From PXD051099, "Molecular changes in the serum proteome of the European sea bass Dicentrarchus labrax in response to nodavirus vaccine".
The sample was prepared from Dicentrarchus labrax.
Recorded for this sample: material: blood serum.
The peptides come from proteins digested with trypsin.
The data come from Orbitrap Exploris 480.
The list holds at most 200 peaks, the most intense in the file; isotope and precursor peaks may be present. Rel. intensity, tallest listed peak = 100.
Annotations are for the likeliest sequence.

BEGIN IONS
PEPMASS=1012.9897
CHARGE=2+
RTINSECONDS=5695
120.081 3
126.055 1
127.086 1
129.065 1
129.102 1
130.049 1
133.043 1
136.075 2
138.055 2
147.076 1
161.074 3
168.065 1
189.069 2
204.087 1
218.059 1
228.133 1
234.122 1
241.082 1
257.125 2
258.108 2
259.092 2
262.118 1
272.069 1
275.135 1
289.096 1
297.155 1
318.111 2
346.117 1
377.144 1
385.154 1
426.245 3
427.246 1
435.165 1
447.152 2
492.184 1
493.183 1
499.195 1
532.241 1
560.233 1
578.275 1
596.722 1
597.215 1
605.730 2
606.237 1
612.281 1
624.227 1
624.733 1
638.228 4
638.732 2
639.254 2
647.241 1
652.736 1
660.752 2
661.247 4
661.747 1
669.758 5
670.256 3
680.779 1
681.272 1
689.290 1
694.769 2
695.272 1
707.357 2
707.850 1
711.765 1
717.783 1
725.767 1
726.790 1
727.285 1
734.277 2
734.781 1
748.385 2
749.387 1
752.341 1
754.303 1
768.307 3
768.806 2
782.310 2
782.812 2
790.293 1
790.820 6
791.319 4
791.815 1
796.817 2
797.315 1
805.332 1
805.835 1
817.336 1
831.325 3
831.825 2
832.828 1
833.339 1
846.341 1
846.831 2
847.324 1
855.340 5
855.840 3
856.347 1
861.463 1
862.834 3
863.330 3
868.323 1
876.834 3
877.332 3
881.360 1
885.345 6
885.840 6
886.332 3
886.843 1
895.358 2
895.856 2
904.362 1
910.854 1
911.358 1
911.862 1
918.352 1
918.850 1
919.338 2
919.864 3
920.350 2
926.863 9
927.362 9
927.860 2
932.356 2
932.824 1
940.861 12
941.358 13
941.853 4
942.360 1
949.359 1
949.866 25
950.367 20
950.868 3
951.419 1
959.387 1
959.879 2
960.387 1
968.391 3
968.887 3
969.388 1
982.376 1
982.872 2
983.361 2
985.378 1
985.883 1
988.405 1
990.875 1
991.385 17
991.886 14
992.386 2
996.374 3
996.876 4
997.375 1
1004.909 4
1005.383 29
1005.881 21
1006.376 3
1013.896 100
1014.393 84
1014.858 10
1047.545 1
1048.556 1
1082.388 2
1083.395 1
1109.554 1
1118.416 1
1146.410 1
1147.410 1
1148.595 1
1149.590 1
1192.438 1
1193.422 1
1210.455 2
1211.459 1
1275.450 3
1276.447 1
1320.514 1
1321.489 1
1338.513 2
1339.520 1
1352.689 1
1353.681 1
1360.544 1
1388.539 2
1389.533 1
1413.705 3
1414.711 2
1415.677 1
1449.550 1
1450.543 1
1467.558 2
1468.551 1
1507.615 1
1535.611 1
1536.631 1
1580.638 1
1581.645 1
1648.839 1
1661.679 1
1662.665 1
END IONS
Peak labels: 578.275 y5, 748.385 y7, 861.463 y8, 1047.545 y9, 1148.595 y10, 1352.689 y12, 1648.839 y15, 262.118 b2, 377.144 b3, 129.102 y1-H2O, 234.122 a2, 120.081 imm(F), 749.387 y7 isotope, 1048.556 y9 isotope, 1149.590 y10 isotope, 1353.681 y12 isotope
Assignment: NFDPAQGFTWIGLSDTQK
Conf.: 90%
Molecular formula: C92H133N23O29
Mass error: +0.4 ppm
Bond coverage: 8 of 17
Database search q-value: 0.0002
Taxon: Dicentrarchus labrax
Order not fixed by the main ion series: N1-F2, P4-Q6, G7-F8, G12-L13, S14-K18